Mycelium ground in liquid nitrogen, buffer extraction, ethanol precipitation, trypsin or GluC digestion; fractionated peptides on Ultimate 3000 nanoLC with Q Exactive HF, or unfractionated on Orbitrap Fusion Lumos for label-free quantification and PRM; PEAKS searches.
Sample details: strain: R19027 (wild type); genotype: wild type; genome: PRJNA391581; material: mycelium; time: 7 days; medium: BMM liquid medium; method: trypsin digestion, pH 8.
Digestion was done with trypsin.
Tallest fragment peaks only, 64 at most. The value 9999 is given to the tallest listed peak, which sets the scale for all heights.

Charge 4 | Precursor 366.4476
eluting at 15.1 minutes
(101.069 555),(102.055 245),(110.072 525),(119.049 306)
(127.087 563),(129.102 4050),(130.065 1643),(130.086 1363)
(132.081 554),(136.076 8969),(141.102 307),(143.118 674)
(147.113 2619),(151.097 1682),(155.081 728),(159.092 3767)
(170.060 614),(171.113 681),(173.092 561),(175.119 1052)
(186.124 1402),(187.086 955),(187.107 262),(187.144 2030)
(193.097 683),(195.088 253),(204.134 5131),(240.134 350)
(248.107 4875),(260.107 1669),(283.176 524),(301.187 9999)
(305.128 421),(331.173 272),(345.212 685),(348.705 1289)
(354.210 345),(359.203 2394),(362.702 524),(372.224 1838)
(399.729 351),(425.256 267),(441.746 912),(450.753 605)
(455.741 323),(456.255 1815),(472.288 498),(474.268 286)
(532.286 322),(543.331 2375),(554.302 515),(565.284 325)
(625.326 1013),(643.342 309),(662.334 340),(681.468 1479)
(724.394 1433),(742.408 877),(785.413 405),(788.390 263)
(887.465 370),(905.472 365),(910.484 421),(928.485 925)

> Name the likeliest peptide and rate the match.
EKKGEAVWYAPGK
Match probability: 0.99
Alternative assignments: none

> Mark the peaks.
- y1+, 147.113
- y2+, 204.134
- y3+, 301.187
- y3++, 151.097
- y4+, 372.224
- b6+, 643.342
- b7+, 742.408
- b8+, 928.485
- y1-H2O+, 129.102
- y1-NH3+, 130.086
- y2-H2O+, 186.124
- y2-NH3+, 187.107
- y3-H2O+, 283.176
- b2-H2O+, 240.134
- b4-H2O+, 425.256
- b6-H2O+, 625.326
- b7-H2O+, 724.394
- b7-H2O++, 362.702
- b8-H2O+, 910.484
- b8-H2O++, 455.741
- a1+, 102.055
- internal-PG-CO, 127.087
- internal-AV-CO, 143.118
- internal-PG, 155.081
- internal-AV, 171.113
- imm Y, 136.076
- imm W, 159.092

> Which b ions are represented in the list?
b6, b7 and b8.